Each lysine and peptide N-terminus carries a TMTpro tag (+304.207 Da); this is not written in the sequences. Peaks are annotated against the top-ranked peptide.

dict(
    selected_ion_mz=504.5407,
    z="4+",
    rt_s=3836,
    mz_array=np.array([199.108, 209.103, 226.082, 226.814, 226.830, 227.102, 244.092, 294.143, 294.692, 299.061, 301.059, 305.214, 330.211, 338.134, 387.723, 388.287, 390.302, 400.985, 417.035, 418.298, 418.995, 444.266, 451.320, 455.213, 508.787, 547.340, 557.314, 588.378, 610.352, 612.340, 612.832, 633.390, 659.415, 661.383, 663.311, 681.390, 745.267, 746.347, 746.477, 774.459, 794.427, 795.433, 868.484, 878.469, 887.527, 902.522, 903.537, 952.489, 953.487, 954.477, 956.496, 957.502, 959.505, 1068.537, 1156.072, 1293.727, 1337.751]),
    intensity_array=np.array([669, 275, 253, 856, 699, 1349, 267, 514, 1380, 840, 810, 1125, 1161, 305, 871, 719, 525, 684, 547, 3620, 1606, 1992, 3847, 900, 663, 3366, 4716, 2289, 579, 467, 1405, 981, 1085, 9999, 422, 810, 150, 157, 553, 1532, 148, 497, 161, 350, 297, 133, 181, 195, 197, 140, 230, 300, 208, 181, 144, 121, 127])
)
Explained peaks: 451.320 y1 +K | 588.378 y2 +H | 294.692 y2^2+ | 659.415 y3 +A | 330.211 y3^2+ | 387.723 y4^2+ +D | 887.527 y5 +L | 444.266 y5^2+ | 508.787 y6^2+ +E | 557.314 y7^2+ +P | 418.298 b1 +L | 547.340 b2 +E | 661.383 b3 +N | 902.522 b5 +IQ | 612.340 y8-H2O^2+ | 612.832 y8-NH3^2+ | 390.302 a1 | 633.390 a3 | 199.108 int PE-CO | 209.103 int AH | 226.082 int EN-H2O | 227.102 int PE | 244.092 int EN | 455.213 int PELD | 663.311 int PELDAH | 305.214 intact tag
Rank 1: LENIQPELDAHK, probability 99%
Modifications: only the fixed ones
Chemical formula: C77[13C]14H149N19[15N]4O27
Calculated mass: 2014.1344 Da
Precursor mass error: -0.4 ppm
Matched intensity: 75%
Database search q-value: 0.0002
Organism: Bdellovibrio bacteriovorus
Order not fixed by the main ion series: I4-Q5

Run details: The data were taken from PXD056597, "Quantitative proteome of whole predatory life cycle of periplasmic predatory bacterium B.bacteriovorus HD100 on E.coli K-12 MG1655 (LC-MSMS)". Organism of origin: Bdellovibrio bacteriovorus HD100. The digestion used trypsin. Spectra from Orbitrap Fusion Lumos.